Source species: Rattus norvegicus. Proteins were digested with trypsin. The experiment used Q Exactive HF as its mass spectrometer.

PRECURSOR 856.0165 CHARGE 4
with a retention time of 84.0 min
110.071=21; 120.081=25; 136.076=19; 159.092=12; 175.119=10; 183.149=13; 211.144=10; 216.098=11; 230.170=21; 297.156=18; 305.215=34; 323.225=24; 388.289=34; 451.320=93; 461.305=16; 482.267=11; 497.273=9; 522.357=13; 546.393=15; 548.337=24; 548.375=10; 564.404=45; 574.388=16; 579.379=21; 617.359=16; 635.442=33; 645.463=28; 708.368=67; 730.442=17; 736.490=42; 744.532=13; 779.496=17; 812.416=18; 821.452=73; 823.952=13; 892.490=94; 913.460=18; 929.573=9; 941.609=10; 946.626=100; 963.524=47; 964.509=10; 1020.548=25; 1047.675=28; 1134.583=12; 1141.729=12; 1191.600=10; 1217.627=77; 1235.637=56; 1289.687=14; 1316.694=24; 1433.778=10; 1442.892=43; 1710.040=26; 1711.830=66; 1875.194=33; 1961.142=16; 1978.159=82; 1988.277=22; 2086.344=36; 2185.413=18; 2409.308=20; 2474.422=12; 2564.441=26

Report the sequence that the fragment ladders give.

The precursor ion at m/z 856.0165 carries charge 4+, so its neutral mass is 3420.037 Da.

y series from the C-terminal end, starting value H2O + H+ (19.018):
y1 451.320: +432.302 = K(+304.21)
y2 564.404: +113.084 = L/I
y3 635.442: +71.038 = A
y4 736.490: +101.048 = T
y6 946.626: +210.136 = a mass that would fit L/I + P
y7 1047.675: +101.049 = T
y ion 1442.892: +395.217 = residues not identified by this step
y ion 1875.194: +432.302 = K(+304.21)
y ion 1988.277: +113.083 = L/I
How far from the last y ion to MH+? 1432.77 = residues not identified by this step

b ions: N-terminus first, starting mass one proton (1.007):
b ion 548.337: +547.330 = a mass that would fit R + S, after taking off the terminal +304.21
b ion 708.368: +160.031 = C(+57.02)
b ion 821.452: +113.084 = L/I
b ion 892.490: +71.038 = A
b ion 963.524: +71.034 = A
b ion 1020.548: +57.024 = G
b ion 1134.583: +114.035 = N
b ion 1235.637: +101.054 = T
b ion 1433.778: +198.141 = maybe V + V

Together the steps give [gap 547.330]C[Carbamidomethyl]LAAGNT[gap 198.141]LK[TMTpro][gap 395.217]T[gap 210.136]TALK[TMTpro], with each open stretch written as its mass. Each L may be isoleucine.

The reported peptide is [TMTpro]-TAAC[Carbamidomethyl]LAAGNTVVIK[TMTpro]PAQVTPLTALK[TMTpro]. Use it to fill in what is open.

Gap 547.330 -> [TMTpro]-TAA (547.329)
Gap 198.141 -> VV (198.137)
Gap 395.217 -> PAQV (395.217)
Gap 210.136 -> PL (210.137)
Its calculated mass is 3420.036 Da, and the precursor gives 3420.037.

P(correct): 0.99
Ions assigned:
- 451.320: y1
- 564.404: y2
- 635.442: y3
- 736.490: y4
- 946.626: y6
- 1047.675: y7
- 1442.892: y11
- 1875.194: y12
- 1988.277: y13
- 548.337: b3
- 708.368: b4
- 821.452: b5
- 892.490: b6
- 963.524: b7
- 1020.548: b8
- 1134.583: b9
- 1235.637: b10
- 1433.778: b12
- 546.393: y2-H2O
- 1217.627: b10-H2O
- 1316.694: b11-H2O
- 1961.142: b14-H2O
- 183.149: internal PL-CO
- 211.144: internal PL
- 216.098: internal NT
- 297.156: internal PAQ
- 497.273: internal PAQVT
- 645.463: internal VIK[TMTpro]
- 744.532: internal VVIK[TMTpro]
- 305.215: cleaved tag